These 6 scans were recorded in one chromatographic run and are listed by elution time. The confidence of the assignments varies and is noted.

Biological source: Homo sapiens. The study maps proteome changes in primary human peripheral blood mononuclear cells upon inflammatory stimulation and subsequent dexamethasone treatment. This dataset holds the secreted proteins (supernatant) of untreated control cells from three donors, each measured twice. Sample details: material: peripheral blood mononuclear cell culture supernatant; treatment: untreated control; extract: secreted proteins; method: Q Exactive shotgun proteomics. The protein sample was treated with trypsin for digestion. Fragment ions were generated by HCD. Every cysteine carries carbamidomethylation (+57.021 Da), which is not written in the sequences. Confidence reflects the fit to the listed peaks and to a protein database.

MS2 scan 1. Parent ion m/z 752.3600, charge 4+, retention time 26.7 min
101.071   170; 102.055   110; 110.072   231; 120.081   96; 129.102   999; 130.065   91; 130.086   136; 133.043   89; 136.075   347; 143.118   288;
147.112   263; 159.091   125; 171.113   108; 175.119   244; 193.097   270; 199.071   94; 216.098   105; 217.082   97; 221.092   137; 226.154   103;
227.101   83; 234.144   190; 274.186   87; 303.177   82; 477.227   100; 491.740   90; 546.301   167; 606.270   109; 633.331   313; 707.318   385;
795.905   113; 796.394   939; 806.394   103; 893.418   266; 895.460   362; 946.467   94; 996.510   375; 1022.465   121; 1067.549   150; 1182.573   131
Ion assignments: y1 147.112, y2 234.144, y4 477.227, y5 606.270, y6 707.318, y7 806.394, y8 893.418, y9 1022.465, y1-H2O 129.102, y1-NH3 130.086, b9-H2O 1067.549, b10-NH3 1182.573, a1 102.055, immonium Q 101.071, immonium W 159.091
Peptide matches:
  EAKVQ[+0.9840]WKVDNALQSGNSQESVTEQDSK (0.40)
  EAKVQWKVDN[+0.9840]ALQSGNSQESVTEQDSK (0.15)
  EAKVQWKVDNALQSGN[+0.9840]SQESVTEQDSK (0.15)
  EAKVQWKVDNALQ[+0.9840]SGNSQESVTEQDSK (0.10)
Positional isomers that this scan does not fully resolve.

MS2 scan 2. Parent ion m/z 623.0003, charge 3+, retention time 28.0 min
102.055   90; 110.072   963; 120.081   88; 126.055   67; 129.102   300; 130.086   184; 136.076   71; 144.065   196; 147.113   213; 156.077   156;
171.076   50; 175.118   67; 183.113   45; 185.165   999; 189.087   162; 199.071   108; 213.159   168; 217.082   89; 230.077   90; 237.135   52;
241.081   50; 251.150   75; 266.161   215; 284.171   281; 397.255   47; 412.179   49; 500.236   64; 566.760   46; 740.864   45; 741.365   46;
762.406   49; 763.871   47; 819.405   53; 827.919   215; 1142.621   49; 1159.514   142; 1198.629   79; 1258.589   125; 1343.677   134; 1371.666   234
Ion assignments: y1 147.113, y2 284.171, y3 397.255, y10 1198.629, y15++ 827.919, b2 213.159, b13 1371.666, y1-H2O 129.102, y1-NH3 130.086, y2-H2O 266.161, y15-NH3++ 819.405, a2 185.165, a13 1343.677, DN internal 230.077, LH internal 251.150, immonium E 102.055, immonium H 110.072
Peptide matches:
  LVGGDNLCSGRLEVLHK (0.90)
Chemical formula: C79H135N25O25S | Error: +0.5 ppm

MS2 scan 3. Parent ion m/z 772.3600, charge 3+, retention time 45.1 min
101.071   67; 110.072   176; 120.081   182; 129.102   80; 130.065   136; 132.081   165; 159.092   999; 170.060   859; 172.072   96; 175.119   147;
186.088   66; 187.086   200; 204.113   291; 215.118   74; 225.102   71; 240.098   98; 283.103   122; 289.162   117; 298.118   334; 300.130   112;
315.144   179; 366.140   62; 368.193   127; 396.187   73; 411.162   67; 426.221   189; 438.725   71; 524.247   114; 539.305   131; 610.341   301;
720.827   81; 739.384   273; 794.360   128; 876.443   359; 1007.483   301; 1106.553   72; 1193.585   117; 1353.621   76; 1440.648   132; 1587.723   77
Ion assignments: y1 175.119, y2 289.162, y3 426.221, y4 539.305, y5 610.341, y6 739.384, y7 876.443, y7++ 438.725, y8 1007.483, y9 1106.553, y10 1193.585, y11 1353.621, y12 1440.648, y12++ 720.827, y13 1587.723, y13++ 794.360, b2 315.144, b2-NH3 298.118, GN internal 172.072, QG internal 186.088, QGN internal 300.130, immonium Q 101.071, immonium H 110.072, immonium F 120.081, immonium W 159.092
Peptide matches:
  WQQGNIFSCSVMHEALHNR selected as M+1 (0.90)
Chemical formula: C99H148N32O29S2

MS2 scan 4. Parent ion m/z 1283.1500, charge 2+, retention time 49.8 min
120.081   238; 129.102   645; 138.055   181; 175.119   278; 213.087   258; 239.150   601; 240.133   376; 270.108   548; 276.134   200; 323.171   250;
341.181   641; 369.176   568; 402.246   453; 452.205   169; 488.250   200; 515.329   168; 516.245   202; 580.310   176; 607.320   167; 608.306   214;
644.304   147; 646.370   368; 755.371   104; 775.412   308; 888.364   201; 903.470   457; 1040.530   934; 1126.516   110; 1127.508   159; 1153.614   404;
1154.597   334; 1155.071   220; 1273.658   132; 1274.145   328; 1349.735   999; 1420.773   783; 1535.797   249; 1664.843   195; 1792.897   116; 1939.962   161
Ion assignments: y1 175.119, y4 402.246, y5 515.329, y6 646.370, y7 775.412, y8 903.470, y9 1040.530, y10 1153.614, y12 1349.735, y13 1420.773, y14 1535.797, y15 1664.843, y16 1792.897, y17 1939.962, b2-H2O 239.150, b2-NH3 240.133, b6-H2O 607.320, b6-NH3 608.306, b7-NH3 755.371, b10-H2O 1126.516, b10-NH3 1127.508, parent-NH3++ 1274.145, PD internal 213.087, PDG internal 270.108, FQ internal 276.134, KPD internal 341.181, PDGV internal 369.176, PDGVF internal 516.245, PDGVFQ internal 644.304, immonium F 120.081
Peptide matches:
  QKPDGVFQEDAPVIHQEMIGGLR selected as M+1 (0.90)
Chemical formula: C112H178N32O35S

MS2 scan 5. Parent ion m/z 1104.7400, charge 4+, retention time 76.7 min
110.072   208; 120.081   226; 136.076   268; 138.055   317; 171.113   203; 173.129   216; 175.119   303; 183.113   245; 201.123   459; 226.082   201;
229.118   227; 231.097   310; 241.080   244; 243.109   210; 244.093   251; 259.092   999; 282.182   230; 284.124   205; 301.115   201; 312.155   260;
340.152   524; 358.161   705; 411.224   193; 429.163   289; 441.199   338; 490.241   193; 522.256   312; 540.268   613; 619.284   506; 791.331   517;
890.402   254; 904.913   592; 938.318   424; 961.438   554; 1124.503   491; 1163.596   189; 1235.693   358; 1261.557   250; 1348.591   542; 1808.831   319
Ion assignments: y1 175.119, y3 490.241, y4 619.284, y6 791.331, y7 890.402, y8 961.438, y9 1124.503, y10 1261.557, y11 1348.591, y15 1808.831, y15++ 904.913, b2 259.092, b3 358.161, b2-H2O 241.080, b3-H2O 340.152, b5-H2O 540.268, a2 231.097, GL internal 171.113, VT-CO internal 173.129, VT-H2O internal 183.113, VT internal 201.123, NE-H2O internal 226.082, EV internal 229.118, NQ internal 243.109, NE internal 244.093, NEG internal 301.115, PTDD internal 429.163, immonium H 110.072, immonium F 120.081, immonium Y 136.076
Peptide matches:
  EEVVTVGNSVNEGLNQPTDDSCFDPYTVSHYAVGDEWER selected as M+1 (0.80)

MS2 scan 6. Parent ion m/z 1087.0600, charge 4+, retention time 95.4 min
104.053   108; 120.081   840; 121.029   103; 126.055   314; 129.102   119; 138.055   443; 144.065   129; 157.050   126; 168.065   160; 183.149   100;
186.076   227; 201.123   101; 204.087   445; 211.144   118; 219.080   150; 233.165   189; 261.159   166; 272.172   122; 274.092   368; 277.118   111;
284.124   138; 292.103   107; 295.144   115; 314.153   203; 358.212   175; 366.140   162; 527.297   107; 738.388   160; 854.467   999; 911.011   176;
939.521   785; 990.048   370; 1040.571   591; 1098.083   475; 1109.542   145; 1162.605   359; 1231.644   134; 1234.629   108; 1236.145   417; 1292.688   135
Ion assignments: y2 272.172, y5 527.297, y7 738.388, y16++ 854.467, y17++ 911.011, y18++ 939.521, y19++ 990.048, y20++ 1040.571, y21++ 1098.083, y22++ 1162.605, y23++ 1236.145, y24++ 1292.688, b2 219.080, b10 1109.542, y12-NH3 1234.629, b3-H2O 314.153, LP-CO internal 183.149, SL internal 201.123, LP internal 211.144, FL-CO internal 233.165, FL internal 261.159, FE internal 277.118, FF internal 295.144, PFL internal 358.212, immonium M 104.053, immonium F 120.081
Peptide matches:
  MSLSSFSVNRPFLFFIFEDTTGLPLFVGSVRNPNPSAPR selected as M+1 (0.70)
  MSLSSFSVN[+0.9840]RPFLFFIFEDTTGLPLFVGSVRNPNPSAPR (0.20)
Either deamidation, or the instrument picked a heavier isotope.